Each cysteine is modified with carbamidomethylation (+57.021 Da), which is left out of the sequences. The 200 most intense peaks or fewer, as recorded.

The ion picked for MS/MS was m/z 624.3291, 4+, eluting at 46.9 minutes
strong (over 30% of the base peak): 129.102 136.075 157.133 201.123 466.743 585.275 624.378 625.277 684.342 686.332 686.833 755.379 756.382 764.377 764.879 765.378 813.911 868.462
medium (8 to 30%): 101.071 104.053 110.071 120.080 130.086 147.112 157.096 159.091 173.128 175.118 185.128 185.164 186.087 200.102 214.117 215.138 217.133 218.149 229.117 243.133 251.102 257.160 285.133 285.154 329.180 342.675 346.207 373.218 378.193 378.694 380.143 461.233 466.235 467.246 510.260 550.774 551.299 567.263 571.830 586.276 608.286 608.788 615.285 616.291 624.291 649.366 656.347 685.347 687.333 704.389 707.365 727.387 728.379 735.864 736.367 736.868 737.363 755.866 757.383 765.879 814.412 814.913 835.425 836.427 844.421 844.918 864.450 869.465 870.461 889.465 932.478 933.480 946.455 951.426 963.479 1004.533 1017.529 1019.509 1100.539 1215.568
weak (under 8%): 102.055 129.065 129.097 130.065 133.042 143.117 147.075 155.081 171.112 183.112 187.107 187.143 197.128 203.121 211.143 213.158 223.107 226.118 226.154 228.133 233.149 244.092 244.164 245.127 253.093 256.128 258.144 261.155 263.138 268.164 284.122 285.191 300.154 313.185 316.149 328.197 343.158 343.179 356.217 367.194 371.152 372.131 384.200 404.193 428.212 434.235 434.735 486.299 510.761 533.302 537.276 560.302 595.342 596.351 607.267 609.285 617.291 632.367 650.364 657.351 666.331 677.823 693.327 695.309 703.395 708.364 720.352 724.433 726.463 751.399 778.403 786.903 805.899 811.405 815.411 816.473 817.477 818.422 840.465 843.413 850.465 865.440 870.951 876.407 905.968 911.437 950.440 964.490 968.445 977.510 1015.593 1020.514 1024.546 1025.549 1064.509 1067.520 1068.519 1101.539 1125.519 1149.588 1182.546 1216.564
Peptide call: HFVGSGVALVGVGVDHQQFVDQAK (very high, 99%)
Molecular formula: C112H172N32O33 | Calculated mass: 2493.2765 Da | Mass error: +4.3 ppm | Bond coverage: 20 of 23 | Measured neutral mass: 2493.287 Da | Stretches of unproven order: H1-F2, G4-S5, G13-V14
Assigned peaks: 101.071 [immonium Q]; 110.071 [immonium H]; 120.080 [immonium F]; 129.102 [y1-H2O]; 130.086 [y1-NH3]; 143.117 [int(VA-CO)]; 147.112 [y1]; 157.096 [int(VG)]; 157.133 [int(AL-CO)]; 171.112 [int(VA)]; 185.128 [int(AL)]; 185.164 [int(LV-CO)]; 200.102 [int(QA)]; 201.123 [y2-NH3]; 213.158 [int(LV)]; 214.117 [int(GVG)]; 218.149 [y2]; 228.133 [int(GVA)]; 244.092 [int(DQ)]; 253.093 [int(DH)]; 285.133 [b2]; 313.185 [int(VGVG)]; 328.197 [y3-H2O]; 329.180 [y3-NH3]; 342.675 [b7^2]; 343.158 [int(VDQ)]; 343.179 [b7^2 iso1]; 346.207 [y3]; 378.193 [b8^2]; 378.694 [b8^2 iso1]; 384.200 [b3]; 404.193 [int(QQF)]; 461.233 [y4]; 550.774 [y9^2]; 560.302 [y5]; 567.263 [b6-H2O]; 585.275 [b6]; 586.276 [b6 iso1]; 608.286 [y10^2]; 608.788 [y10^2 iso1]; 609.285 [y10^2 iso2]; 656.347 [y19^3]; 666.331 [b7-H2O]; 677.823 [y12-NH3^2]; 684.342 [b7]; 685.347 [b7 iso1]; 686.332 [y12^2]; 686.833 [y12^2 iso1]; 687.333 [y12^2 iso2]; 707.365 [y6]; 708.364 [y6 iso1]; 727.387 [a8]; 735.864 [y13^2]; 736.367 [y13^2 iso1]; 736.868 [y13^2 iso2]; 737.363 [y13^2 iso3]; 755.379 [b8]; 755.866 [y14-NH3^2]; 756.382 [b8 iso1]; 757.383 [b8 iso2]; 764.377 [y14^2]; 764.879 [y14^2 iso1]; 765.378 [y14^2 iso2]; 765.879 [y14^2 iso3]; 813.911 [y15^2]; 814.412 [y15^2 iso1]; 814.913 [y15^2 iso2]; 815.411 [y15^2 iso3]; 835.425 [y7]; 836.427 [y7 iso1]; 840.465 [a9]; 868.462 [b9]; 869.465 [b9 iso1]; 870.461 [b9 iso2]; 905.968 [y17^2]; 946.455 [y8-NH3]; 963.479 [y8]; 964.490 [y8 iso1]; 1017.529 [b20^2]; 1024.546 [b11]; 1025.549 [b11 iso1]; 1100.539 [y9]; 1101.539 [y9 iso1]; 1215.568 [y10]; 1216.564 [y10 iso1]
Apparently also in the isolation window: VSQTGAALNAAAGEVVTASR, 3+, precursor 625.00. Ions: 175.118 [y1]; 187.107 [b2]; 434.235 [y4]; 533.302 [y5]; 632.367 [y6]; 889.465 [y9]

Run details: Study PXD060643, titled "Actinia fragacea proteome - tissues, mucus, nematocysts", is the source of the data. The sample under study is from Actinia fragacea. Conditions of this sample: extract: SDT buffer protein extract, trypsin digest. Digestion protease: trypsin. These spectra were measured on Q Exactive HF.